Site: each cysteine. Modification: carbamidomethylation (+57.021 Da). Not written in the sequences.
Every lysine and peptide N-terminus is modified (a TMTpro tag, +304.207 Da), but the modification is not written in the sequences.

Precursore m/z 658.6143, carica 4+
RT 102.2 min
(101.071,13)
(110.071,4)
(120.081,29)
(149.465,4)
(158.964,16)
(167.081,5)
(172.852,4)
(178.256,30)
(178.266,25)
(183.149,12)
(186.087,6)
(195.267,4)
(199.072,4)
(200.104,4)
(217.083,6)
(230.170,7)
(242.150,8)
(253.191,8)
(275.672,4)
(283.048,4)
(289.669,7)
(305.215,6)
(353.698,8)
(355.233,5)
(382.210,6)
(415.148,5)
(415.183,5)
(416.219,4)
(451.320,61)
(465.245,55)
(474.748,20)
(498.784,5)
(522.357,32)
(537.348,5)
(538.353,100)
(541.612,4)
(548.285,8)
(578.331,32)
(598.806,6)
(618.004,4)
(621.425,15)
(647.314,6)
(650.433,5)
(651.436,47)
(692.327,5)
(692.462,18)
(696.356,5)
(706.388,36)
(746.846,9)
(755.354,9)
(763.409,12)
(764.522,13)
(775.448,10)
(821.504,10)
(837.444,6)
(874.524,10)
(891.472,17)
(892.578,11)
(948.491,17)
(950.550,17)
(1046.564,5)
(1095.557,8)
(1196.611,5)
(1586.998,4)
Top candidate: CLQGQGFTDSEVLQLLSK (confident)
Formula: C103[13C]14H193N25[15N]4O36S; Theoretical neutral mass: 2630.4235 Da; Precursor error: +1.8 ppm; Share of listed intensity explained: 56%; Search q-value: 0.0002; Taxon: Mus musculus
What each peak is:
imm(Q) 101.071
imm(F) 120.081
int QG 186.087
int TD-H2O 199.072
int TD 217.083
int LQ 242.150
whole tag 305.215
int LQL 355.233
y1 451.320
b1 465.245
y2 538.353
b2 578.331
y3 651.436
b3 706.388
b4 763.409
y4 764.522
b5 891.472
y5 892.578
b6 948.491
b7 1095.557
b8 1196.611

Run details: Sample organism: Mus musculus. The proteins underwent trypsin digestion. Spectra were recorded on Orbitrap Fusion Lumos using HCD fragmentation.